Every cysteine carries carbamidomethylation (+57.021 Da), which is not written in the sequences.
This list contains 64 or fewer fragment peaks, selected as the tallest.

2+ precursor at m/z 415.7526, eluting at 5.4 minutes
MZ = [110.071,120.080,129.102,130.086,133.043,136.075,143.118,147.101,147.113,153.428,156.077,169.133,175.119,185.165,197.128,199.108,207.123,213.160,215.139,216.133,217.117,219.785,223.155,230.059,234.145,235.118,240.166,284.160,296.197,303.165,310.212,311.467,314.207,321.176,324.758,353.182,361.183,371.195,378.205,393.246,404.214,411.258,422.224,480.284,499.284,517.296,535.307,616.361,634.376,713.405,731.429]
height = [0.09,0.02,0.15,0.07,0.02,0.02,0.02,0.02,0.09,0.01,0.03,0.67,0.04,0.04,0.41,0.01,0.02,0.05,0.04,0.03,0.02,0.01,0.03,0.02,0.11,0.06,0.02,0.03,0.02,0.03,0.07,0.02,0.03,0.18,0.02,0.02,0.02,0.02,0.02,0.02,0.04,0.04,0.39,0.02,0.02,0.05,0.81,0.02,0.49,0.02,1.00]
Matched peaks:
y1	147.113
y2	234.145
y3	321.176
y4	422.224
y5	535.307
y6	634.376
y7	731.429
b2	197.128
b3	296.197
y1-H2O	129.102
y1-NH3	130.086
y2-H2O	216.133
y2-NH3	217.117
y3-H2O	303.165
y4-H2O	404.214
y5-H2O	517.296
y6-H2O	616.361
a2	169.133
internal-VI-CO	185.165
internal-VI	213.160
internal-IT	215.139
internal-PVI	310.212
internal-VIT	314.207
internal-PVIT	411.258
Peptide: VPVITSSK 0.99
PTMs: none; Error: -0.3 ppm; Share of listed intensity explained: 88%; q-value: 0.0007; Measured neutral mass: 829.491 Da

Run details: The proteins were cleaved with trypsin. Tandem mass spectra were obtained on Orbitrap Fusion Lumos.